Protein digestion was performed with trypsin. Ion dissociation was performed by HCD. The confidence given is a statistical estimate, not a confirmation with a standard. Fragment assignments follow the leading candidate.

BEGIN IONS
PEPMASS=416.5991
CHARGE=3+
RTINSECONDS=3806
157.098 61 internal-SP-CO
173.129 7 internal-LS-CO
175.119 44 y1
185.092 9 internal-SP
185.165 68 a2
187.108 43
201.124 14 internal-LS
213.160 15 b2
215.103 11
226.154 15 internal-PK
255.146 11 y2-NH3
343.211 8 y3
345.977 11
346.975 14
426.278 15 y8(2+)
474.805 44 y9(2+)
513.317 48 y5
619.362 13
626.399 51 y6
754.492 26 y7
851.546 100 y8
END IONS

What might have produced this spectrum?
VLSPPKLGLAPR (99%)

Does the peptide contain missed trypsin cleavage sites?
Missed sites: 1, after K6.